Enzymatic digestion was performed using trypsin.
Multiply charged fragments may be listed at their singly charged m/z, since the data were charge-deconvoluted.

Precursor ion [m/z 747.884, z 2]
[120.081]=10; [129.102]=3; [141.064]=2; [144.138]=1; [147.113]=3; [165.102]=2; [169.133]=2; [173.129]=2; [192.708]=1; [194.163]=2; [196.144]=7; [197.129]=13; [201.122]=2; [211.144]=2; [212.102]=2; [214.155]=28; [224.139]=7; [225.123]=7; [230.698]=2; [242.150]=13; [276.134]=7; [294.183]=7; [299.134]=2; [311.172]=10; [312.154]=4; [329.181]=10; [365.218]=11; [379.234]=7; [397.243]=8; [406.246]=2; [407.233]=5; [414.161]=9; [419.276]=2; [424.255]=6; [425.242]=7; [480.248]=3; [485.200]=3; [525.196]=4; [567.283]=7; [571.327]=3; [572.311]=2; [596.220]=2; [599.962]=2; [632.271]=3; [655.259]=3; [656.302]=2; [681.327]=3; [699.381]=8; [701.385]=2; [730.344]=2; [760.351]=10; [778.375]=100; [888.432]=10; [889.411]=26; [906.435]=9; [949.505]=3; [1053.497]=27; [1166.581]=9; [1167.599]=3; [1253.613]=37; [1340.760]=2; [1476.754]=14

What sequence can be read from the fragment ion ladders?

At charge 2+, a precursor m/z of 747.884 gives a neutral mass of 1493.753 Da.

Reading the y ions from the C-terminus, with water plus a proton (19.018) as the start:
y1 147.113: +128.095 = K
y2 294.183: +147.070 = F
y3 365.218: +71.035 = A
y4 480.248: +115.030 = D
y5 567.283: +87.035 = S
y6 681.327: +114.044 = N
y7 778.375: +97.048 = P
y8 906.435: +128.060 = Q
y9 1053.497: +147.062 = F
y10 1166.581: +113.084 = L/I
y11 1253.613: +87.032 = S
Whole peptide (MH+) minus the last y ion: 241.15 = possibly L/I + Q

Reading the b ions from the N-terminus, with a proton (1.007) as the start:
b2 242.150: +241.143 = possibly L/I + Q
b3 329.181: +87.031 = S

Together the steps give <gap 241.143>SLFQPNSDAFK, with each open stretch written as its mass. Read L as L or I.

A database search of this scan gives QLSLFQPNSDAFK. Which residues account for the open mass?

Gap 241.143 -> QL (241.143)
The whole peptide comes to 1493.751 Da, against 1493.753 measured.

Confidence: confident
Fragment assignments: 120.081 (F immonium); 129.102 (y1-18); 147.113 (y1); 173.129 (internal LS-28); 201.122 (internal LS); 212.102 (internal PN); 214.155 (a2); 224.139 (b2-18); 225.123 (b2-17); 242.150 (b2); 276.134 (internal FQ); 294.183 (y2); 299.134 (internal PNS); 311.172 (b3-18); 312.154 (b3-17); 329.181 (b3); 365.218 (y3); 414.161 (internal PNSD); 424.255 (b4-18); 425.242 (b4-17); 480.248 (y4); 485.200 (internal PNSDA); 567.283 (y5); 571.327 (b5-18); 572.311 (b5-17); 632.271 (internal PNSDAF); 681.327 (y6); 699.381 (b6-18); 760.351 (y7-18); 778.375 (y7); 888.432 (y8-18); 889.411 (y8-17); 906.435 (y8); 1053.497 (y9); 1166.581 (y10); 1253.613 (y11)